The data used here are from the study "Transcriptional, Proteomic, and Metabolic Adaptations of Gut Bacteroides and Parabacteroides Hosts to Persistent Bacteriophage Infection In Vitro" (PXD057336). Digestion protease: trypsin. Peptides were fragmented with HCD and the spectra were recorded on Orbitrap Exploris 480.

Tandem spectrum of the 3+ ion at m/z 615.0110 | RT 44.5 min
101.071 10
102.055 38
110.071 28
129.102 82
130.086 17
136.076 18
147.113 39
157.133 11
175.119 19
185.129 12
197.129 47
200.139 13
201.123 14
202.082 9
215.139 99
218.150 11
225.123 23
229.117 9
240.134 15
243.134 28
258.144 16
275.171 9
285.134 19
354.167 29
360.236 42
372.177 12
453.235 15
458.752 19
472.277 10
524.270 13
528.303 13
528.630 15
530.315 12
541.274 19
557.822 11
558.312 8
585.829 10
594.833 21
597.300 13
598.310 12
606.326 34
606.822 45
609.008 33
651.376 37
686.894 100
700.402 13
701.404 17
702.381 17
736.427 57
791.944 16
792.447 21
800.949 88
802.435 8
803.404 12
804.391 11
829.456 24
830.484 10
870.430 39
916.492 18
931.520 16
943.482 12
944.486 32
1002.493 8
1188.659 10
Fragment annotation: 147.113 (y1 +K), 275.171 (y2 +Q), 702.381 (y6), 931.520 (y8 +TK), 530.315 (y9^2 +K), 1188.659 (y10 +E), 594.833 (y10^2), 651.376 (y11^2 +I), 686.894 (y12^2 +A), 736.427 (y13^2 +V), 800.949 (y14^2 +E), 243.134 (b2 +EI), 372.177 (b3 +E), 129.102 (y1-H2O), 130.086 (y1-NH3), 258.144 (y2-NH3), 585.829 (y10-H2O^2), 791.944 (y14-H2O^2), 225.123 (b2-H2O), 354.167 (b3-H2O), 453.235 (b4-H2O), 524.270 (b5-H2O), 102.055 (a1), 215.139 (a2), 609.008 (precursor-H2O^3), 157.133 (int(AI-CO)), 185.129 (int(AI)), 200.139 (int(KA)), 201.123 (int(EV-CO)), 229.117 (int(EV)), 472.277 (int(IEKT)), 101.071 (imm(Q)), 792.447 (y14-H2O^2 M+1)
Ranked matches:
1. EIEVAIEKTKAEQVQK - firm, 99%
PTMs: none; Molecular formula: C80H139N21O28; Cleavages seen: 10 of 15; Neutral mass: 1842.011 Da; Order taken from the database: E1-I2, T9-K10, A11-V14